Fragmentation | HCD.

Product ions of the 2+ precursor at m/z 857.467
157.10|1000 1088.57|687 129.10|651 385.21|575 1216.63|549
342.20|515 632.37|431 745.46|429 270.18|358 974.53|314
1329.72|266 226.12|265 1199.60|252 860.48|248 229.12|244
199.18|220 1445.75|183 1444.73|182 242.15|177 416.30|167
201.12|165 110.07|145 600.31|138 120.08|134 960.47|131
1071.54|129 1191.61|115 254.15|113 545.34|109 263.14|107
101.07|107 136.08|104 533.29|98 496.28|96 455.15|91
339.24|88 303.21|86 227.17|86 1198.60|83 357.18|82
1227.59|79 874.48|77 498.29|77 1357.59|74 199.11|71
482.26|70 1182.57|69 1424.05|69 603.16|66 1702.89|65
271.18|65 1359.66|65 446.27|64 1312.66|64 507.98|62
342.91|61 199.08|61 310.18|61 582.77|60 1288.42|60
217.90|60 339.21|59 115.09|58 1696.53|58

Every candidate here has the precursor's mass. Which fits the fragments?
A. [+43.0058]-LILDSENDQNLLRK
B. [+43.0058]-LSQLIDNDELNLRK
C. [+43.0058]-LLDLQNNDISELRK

Answer C: [+43.0058]-LLDLQNNDISELRK. How many b and y ions match? 7 for A, 3 for B and 15 for C.

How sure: 99%
Fragment matches:
303.21,y2
416.30,y3
545.34,y4
632.37,y5
745.46,y6
860.48,y7
974.53,y8
1088.57,y9
1216.63,y10
1329.72,y11
1444.73,y12
157.10,b1
270.18,b2
385.21,b3
498.29,b4
1071.54,y9-NH3
1199.60,y10-NH3
600.31,y10-NH3²⁺
129.10,a1
201.12,int(IS)
229.12,int(LD)
242.15,int(LQ)
342.20,int(LDL)
357.18,int(DLQ)
101.07,immonium Q
1445.75,y12 iso1